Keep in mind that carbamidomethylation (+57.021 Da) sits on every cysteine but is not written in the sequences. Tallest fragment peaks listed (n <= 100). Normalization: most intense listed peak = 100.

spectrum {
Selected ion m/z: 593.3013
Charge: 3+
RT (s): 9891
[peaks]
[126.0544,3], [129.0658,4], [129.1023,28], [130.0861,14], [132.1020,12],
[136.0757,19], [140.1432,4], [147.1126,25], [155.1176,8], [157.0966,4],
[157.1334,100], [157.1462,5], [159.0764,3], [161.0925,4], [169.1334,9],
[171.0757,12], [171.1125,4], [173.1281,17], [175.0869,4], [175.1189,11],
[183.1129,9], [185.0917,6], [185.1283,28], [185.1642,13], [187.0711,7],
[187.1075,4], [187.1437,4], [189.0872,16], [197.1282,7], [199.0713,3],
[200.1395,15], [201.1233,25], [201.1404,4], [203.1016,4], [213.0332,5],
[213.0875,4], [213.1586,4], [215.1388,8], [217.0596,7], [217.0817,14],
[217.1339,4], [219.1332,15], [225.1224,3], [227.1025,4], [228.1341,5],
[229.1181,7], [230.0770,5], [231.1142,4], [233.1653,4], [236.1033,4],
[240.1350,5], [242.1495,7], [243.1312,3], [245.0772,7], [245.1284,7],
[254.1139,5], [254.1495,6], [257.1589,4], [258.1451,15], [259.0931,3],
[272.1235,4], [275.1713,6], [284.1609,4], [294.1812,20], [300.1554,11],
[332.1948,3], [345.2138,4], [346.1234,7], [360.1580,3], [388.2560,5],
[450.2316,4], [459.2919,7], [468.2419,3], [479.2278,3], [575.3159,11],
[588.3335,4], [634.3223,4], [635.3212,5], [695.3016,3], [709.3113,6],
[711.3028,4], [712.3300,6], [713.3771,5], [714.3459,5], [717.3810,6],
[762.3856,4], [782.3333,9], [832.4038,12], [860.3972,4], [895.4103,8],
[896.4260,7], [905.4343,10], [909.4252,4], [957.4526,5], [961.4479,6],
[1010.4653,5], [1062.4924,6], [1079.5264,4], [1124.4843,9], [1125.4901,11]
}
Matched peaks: 147.1126 [y1+ +K] | 275.1713 [y2+ +Q] | 388.2560 [y3+ +L] | 459.2919 [y4+ +A] | 588.3335 [y5+ +E] | 717.3810 [y6+ +E] | 832.4038 [y7+ +D] | 961.4479 [y8+ +E] | 1062.4924 [y9+ +T] | 185.1283 [b2+ +AI] | 332.1948 [b3+ +F] | 129.1023 [y1-H2O+] | 130.0861 [y1-NH3+] | 257.1589 [y2-H2O+] | 258.1451 [y2-NH3+] | 157.1334 [a2+] | 254.1139 [internal PSS-H2O] | 272.1235 [internal PSS] | 346.1234 [internal TED]
Assignment: AIFPSSLTEDEEALQK - very strong
Formula: C78H124N18O29 | Theoretical neutral mass: 1776.8782 Da | Bonds covered: 11 of 15 | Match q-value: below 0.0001 | Source protein: Negative elongation factor E (nelfe, Q1LWQ2) | Protein's organism: Danio rerio | Precursor neutral mass: 1776.882 Da | Order not fixed by the main ion series: A1-I2, P4-L7

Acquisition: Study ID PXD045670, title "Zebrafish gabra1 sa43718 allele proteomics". Species sampled: Danio rerio. TCA precipitation, PreOmics iST tryptic digestion, C18 nanoLC (180 min gradient), Q Exactive Plus DDA top10 positive mode, label-free spectral counts. Experimental condition: material: whole brain homogenate. The proteins had been digested by trypsin.